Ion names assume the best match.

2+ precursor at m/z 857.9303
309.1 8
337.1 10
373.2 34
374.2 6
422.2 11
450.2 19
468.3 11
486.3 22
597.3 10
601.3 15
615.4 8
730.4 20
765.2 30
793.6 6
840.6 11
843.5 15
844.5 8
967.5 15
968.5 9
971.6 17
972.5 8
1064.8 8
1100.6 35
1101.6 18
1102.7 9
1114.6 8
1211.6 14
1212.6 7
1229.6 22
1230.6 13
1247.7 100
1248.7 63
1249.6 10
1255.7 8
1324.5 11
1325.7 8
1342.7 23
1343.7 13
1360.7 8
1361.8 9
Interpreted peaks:
1247.7,y(10)
1248.7,y(10) iso1
1100.6,y(9)
373.2,y(3)
765.2,y(13)++
1342.7,b(12)
1229.6,b(11)
486.3,y(4)
730.4,y(6)
450.2,b(5)-H2O
1101.6,y(9) iso1
971.6,y(8)
843.5,y(7)
967.5,b(9)-H2O
601.3,y(5)
1211.6,b(11)-H2O
422.2,y(7)++
468.3,b(5)
337.1,b(4)-H2O
597.3,b(6)-H2O
1360.7,y(11)
615.4,b(6)
972.5,y(8) iso1
1114.6,b(10)
793.6,y(14)++
374.2,y(3) iso1
Assignment: EGPAIFEQLEDLPEK
Probability: 99%
Chemical formula: C77H119N17O27
Error: -0.0 ppm
Share of listed intensity explained: 81%
Backbone bonds with an ion: 11 of 14
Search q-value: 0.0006
Protein: TldD protein (SAMN02745229_00647, A0A1M5TXM7)
Residues: 214-228
Protein's organism: Butyrivibrio fibrisolvens
Measured neutral mass: 1713.846 Da
Residues the ladder does not order: P3-A4, P13-K15

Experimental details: The protein sample was treated with trypsin for digestion. Fragmented using CID. MS2 resolution: low (0.5 m/z tolerance).